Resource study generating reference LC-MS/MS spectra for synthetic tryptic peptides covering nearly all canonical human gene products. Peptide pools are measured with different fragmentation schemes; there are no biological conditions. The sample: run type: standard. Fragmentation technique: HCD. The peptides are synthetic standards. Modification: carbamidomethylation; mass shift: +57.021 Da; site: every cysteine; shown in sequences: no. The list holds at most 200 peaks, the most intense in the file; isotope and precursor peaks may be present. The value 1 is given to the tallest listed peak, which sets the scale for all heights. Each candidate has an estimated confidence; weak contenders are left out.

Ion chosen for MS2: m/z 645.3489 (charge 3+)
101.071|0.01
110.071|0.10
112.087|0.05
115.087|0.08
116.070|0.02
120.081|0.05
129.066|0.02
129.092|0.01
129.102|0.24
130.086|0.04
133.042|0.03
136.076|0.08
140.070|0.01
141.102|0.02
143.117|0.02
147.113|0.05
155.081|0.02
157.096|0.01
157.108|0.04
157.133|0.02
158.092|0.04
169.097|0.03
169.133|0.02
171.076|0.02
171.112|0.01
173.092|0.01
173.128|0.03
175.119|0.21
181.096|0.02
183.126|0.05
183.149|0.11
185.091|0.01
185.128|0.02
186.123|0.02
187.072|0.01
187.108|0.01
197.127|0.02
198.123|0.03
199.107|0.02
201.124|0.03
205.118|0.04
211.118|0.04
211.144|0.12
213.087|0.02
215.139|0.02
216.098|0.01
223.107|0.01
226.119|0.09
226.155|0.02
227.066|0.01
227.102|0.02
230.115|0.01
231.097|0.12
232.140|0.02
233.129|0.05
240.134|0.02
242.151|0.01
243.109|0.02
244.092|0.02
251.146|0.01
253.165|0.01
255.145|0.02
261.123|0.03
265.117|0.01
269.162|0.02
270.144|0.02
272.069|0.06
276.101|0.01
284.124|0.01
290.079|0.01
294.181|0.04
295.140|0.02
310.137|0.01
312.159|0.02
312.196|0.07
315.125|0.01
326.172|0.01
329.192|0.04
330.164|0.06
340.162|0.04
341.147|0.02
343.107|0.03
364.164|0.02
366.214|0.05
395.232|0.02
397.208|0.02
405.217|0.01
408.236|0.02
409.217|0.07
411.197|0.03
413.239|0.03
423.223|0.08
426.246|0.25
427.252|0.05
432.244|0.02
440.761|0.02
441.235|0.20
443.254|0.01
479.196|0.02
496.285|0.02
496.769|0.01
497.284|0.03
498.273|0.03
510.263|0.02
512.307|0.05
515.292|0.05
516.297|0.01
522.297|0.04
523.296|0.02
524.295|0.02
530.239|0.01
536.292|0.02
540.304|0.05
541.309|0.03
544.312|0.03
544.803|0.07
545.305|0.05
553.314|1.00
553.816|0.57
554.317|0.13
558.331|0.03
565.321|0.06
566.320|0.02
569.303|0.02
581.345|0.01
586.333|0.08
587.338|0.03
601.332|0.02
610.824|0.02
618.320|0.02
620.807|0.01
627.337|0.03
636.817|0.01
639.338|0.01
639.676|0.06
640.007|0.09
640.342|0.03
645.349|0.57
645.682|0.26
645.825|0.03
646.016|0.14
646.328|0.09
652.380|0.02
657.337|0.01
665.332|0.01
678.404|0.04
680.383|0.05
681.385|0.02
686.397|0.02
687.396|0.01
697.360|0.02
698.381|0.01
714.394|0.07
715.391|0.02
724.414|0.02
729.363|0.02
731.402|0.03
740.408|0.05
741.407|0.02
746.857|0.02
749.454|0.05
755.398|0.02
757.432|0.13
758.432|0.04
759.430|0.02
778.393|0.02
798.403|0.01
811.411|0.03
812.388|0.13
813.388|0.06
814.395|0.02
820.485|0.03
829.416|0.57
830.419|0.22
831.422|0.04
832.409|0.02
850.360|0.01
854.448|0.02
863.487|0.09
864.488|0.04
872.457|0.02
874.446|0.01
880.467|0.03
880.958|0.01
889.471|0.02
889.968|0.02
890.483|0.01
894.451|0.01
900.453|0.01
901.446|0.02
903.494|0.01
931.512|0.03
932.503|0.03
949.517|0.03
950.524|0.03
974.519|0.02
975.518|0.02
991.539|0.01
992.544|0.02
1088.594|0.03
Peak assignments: 553.314 y10 2+, 829.416 b8, 553.816 y10 2+ iso1, 645.349 prec 3+, 645.682 prec 3+ iso1, 426.246 y4, 830.419 b8 iso1, 175.119 y1, 646.016 prec 3+ iso2, 554.317 y10 2+ iso2, 812.388 b8-NH3, 226.119 PQ internal, 640.007 prec-NH3 3+ iso1, 863.487 y8-NH3, 586.333 b6, 544.803 y10-NH3 2+, 409.217 y4-NH3, 714.394 b7, 639.676 prec-NH3 3+, 813.388 b8-NH3 iso1, 565.321 y5-NH3, 680.383 PQNALR internal, 749.454 y7-NH3, 545.305 y10-NH3 2+ iso1, 515.292 b5, 112.087 imm(R-NH3), 427.252 y4 iso1, 864.488 y8-NH3 iso1, 157.108 y1-H2O, 678.404 y6-NH3, 831.422 b8 iso2, 211.118 b2-NH3, 158.092 y1-NH3, 340.162 PQN internal, 329.192 y3, 811.411 b8-H2O, 497.284 b5-H2O, 640.342 prec-NH3 3+ iso2, 198.123 PQ-CO internal, 201.124 LS internal, 498.273 b5-NH3, 411.197 PQNA internal, 587.338 b6 iso1, 880.467 b17 2+, 173.128 LS-CO internal, 1088.594 y10-NH3, 408.236 y4-H2O, 244.092 QD internal, 155.081 PG internal, 440.761 y8 2+, 213.087 DP internal, 889.471 y17 2+, 157.133 AL-CO internal, 432.244 y8-NH3 2+, 569.303 b6-NH3, 566.320 y5-NH3 iso1, 496.285 y9-NH3 2+, 341.147 QDP internal, 681.385 PQNALR internal iso1, 686.397 a7, 697.360 b7-NH3, 889.968 y17 2+ iso1, 610.824 y11 2+, 715.391 b7 iso1, 243.109 QN internal, 814.395 b8-NH3 iso2, 185.128 AL internal, 992.544 y9-NH3 iso1, 232.140 y2, 991.539 y9-NH3, 185.091 DP-CO internal, 880.958 y17-NH3 2+, 216.098 QD-CO internal, 516.297 b5 iso1, 687.396 a7 iso1, 101.071 imm(Q), 639.338 prec-H2O 3+
Candidate sequences:
- RALSSAQDPQNALRPPGR (99%)
Modified residues: none
Chemical formula: C80H136N30O26
Calculated mass: 1933.0242 Da
Precursor error: +0.3 ppm
Cleavages seen: 10 of 17
Precursor neutral mass: 1933.025 Da
Stretches of unproven order: A2-S5, P9-Q10, N11-R14